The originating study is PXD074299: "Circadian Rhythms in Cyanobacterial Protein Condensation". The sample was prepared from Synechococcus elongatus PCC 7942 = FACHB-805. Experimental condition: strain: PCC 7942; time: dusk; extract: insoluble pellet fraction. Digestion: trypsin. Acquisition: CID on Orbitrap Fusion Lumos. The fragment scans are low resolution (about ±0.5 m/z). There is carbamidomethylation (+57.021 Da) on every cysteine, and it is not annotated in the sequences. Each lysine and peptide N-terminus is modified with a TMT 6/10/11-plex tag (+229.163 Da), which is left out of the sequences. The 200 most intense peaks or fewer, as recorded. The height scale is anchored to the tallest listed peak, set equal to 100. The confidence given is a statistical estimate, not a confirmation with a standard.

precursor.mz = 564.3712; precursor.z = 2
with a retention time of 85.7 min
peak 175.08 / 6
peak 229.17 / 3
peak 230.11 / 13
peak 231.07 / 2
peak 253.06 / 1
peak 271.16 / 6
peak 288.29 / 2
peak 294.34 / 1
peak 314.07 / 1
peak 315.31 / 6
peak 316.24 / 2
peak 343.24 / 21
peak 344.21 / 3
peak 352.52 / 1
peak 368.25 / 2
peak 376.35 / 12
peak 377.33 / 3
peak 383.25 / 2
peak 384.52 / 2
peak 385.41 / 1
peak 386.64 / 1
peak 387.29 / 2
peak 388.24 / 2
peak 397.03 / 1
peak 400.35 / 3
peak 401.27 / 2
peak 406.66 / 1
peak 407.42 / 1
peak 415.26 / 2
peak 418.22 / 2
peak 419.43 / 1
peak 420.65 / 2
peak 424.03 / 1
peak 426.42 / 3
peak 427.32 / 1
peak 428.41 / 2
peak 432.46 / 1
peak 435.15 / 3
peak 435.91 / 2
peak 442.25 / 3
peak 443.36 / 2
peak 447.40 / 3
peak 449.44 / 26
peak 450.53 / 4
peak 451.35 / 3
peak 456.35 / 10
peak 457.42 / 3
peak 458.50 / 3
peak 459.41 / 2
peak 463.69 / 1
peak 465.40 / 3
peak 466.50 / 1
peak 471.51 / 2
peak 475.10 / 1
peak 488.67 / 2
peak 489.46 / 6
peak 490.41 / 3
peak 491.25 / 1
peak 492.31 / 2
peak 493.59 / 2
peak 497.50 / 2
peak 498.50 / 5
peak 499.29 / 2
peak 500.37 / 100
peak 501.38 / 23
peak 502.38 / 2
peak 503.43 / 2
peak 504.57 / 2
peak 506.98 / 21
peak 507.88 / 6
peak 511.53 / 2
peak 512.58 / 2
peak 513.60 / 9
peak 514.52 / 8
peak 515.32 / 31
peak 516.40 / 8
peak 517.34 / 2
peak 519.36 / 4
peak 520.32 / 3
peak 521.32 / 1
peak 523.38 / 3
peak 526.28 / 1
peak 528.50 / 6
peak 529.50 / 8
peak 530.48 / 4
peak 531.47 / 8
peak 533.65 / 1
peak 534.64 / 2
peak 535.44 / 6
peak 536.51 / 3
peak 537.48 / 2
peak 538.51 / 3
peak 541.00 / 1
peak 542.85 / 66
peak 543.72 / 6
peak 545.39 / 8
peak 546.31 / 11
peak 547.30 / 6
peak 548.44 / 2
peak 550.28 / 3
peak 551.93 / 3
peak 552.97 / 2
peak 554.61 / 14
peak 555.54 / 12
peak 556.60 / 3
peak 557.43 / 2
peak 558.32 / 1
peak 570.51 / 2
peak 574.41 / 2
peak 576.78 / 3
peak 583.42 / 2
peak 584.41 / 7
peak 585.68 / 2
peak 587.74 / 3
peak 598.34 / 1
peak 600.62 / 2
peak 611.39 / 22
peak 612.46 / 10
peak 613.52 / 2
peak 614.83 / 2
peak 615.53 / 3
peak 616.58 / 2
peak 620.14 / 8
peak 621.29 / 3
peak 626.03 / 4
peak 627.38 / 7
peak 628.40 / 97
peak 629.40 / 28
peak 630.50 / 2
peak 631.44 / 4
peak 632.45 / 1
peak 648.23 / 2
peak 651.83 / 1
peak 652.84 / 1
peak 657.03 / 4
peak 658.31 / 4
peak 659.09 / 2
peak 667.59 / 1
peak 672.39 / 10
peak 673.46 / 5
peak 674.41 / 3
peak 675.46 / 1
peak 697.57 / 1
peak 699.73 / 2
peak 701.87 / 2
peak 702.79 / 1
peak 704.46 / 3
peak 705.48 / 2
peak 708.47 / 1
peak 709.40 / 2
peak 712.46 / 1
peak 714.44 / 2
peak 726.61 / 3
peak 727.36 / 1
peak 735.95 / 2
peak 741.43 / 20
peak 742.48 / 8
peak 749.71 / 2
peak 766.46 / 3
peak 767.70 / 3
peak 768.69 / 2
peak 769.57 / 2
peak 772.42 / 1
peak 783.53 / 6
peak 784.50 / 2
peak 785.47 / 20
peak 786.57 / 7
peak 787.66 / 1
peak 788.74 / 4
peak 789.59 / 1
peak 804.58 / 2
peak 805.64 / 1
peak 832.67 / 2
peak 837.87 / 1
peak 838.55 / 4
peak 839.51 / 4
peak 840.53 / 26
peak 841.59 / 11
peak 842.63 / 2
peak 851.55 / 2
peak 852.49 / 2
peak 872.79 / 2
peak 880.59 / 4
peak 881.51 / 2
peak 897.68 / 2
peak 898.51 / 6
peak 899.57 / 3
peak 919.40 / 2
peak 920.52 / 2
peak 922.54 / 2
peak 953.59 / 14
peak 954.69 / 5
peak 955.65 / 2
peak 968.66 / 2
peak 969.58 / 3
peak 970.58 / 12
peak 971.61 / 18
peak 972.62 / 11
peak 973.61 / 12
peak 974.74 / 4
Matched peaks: 175.08 = y1, 271.16 = y2-NH3, 315.31 = a1, 343.24 = b1, 456.35 = b2, 457.42 = b2 M+1, 500.37 = y4, 501.38 = y4 M+1, 628.40 = b4, 629.40 = b4 M+1, 672.39 = y6, 673.46 = y6 M+1, 741.43 = b5, 742.48 = b5 M+1, 785.47 = y7, 786.57 = y7 M+1, 840.53 = b6, 841.59 = b6 M+1, 953.59 = b7, 954.69 = b7 M+1
Best match: LLGDLVLR
How sure: almost certain
Alternatives: none found
Chemical formula: C49[13C]4H95N12[15N]O13
Calculated mass: 1126.7277 Da
Precursor mass error: +0.1 ppm
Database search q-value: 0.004
Peptide ends: one end was not made by the enzyme